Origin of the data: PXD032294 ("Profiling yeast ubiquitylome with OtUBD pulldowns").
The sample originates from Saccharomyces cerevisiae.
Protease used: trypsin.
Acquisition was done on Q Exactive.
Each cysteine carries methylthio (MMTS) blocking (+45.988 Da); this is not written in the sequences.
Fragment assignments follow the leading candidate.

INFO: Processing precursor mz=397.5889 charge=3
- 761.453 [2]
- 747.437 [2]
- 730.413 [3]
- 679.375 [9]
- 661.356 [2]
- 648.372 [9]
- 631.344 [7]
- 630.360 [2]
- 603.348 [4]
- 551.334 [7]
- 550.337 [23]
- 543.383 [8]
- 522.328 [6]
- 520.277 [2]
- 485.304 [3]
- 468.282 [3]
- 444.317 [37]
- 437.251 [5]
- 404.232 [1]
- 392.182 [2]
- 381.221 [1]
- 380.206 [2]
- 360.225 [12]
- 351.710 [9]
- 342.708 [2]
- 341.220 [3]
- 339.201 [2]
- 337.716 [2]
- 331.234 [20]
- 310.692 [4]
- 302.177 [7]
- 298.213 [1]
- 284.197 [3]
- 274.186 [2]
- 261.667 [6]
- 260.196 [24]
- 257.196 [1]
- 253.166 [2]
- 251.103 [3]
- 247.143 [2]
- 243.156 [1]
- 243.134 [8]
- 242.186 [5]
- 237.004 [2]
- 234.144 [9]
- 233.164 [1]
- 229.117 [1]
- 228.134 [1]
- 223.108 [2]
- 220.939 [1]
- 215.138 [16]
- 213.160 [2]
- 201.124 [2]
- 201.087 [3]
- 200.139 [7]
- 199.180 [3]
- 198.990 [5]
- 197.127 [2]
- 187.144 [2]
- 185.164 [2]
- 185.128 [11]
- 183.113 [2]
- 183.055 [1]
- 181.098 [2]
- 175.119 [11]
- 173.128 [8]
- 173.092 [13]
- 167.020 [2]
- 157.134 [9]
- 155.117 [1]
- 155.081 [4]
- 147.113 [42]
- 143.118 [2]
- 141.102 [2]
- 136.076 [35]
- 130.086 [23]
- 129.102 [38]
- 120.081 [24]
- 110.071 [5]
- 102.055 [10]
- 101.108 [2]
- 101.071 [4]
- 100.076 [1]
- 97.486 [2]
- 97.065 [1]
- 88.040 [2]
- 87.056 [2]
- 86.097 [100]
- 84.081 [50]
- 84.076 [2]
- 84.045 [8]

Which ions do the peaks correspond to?
y(1) +K at 147.113, y(2) +L at 260.196, y(3) +A at 331.234, y(4) +L at 444.317, y(5) +V at 543.383, b(2) +KK at 257.196, b(2)^2+ at 129.102, b(4) +LD at 485.304, b(4)^2+ at 243.156, b(5) +Y at 648.372, b(6) +V at 747.437, y(1)-17 at 130.086, y(2)-18 at 242.186, b(4)-17 at 468.282, b(5)-18 at 630.360, b(5)-17 at 631.344, b(6)-17 at 730.413, a(1) at 101.108, LA-28 internal at 157.134, LA internal at 185.128, VL-28 internal at 185.164, LD-28 internal at 201.124, VL internal at 213.160, LD internal at 229.117, VLA internal at 284.197, LAL internal at 298.213, LDY internal at 392.182, KLDY internal at 520.277, immonium K-17 at 84.081, immonium L/I at 86.097, immonium D at 88.040, immonium Y at 136.076

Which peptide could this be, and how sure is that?
KKLDYVLALK, probability 0.99

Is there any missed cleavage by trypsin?
The number of missed sites is 2: after K1 and K2.

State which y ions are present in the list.
y1, y2, y3, y4 and y5.

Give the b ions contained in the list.
b2, b4, b5 and b6.